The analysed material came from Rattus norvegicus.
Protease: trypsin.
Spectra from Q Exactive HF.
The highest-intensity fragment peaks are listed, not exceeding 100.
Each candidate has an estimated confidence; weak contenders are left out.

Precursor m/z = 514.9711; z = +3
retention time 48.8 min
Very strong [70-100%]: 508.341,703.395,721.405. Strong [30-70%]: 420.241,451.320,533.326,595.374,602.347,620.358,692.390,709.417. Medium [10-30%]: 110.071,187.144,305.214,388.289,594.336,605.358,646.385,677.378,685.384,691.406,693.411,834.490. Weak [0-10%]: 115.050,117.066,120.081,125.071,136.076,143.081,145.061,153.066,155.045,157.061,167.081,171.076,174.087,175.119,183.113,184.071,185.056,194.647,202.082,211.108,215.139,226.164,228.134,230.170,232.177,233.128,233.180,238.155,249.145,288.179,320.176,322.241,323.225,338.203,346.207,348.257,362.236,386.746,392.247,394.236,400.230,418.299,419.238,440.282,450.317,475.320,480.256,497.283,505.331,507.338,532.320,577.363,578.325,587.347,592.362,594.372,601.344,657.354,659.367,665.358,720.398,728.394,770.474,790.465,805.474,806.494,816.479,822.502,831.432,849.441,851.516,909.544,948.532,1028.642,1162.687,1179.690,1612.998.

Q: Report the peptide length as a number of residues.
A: Its length is 9 residues.

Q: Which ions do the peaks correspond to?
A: {"451.320": "y1", "226.164": "y1++", "508.341": "y2", "595.374": "y3", "709.417": "y4", "822.502": "y5", "420.241": "b1", "533.326": "b2", "620.358": "b3", "721.405": "b4", "834.490": "b5", "948.532": "b6", "577.363": "y3-H2O", "691.406": "y4-H2O", "692.390": "y4-NH3", "346.207": "y4-H2O++", "805.474": "y5-NH3", "497.283": "y7-NH3++", "602.347": "b3-H2O", "703.395": "b4-H2O", "816.479": "b5-H2O", "392.247": "a1", "505.331": "a2", "592.362": "a3", "693.411": "a4", "806.494": "a5", "117.066": "int. SG-CO", "145.061": "int. SG", "174.087": "int. NS-CO", "184.071": "int. NS-H2O", "187.144": "int. TL-CO", "202.082": "int. NS", "215.139": "int. TL", "228.134": "int. LN", "305.214": "whole tag"}

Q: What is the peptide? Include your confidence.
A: [TMTpro]-DISTLNSGK[TMTpro]
Confidence in the match: almost certain, 99%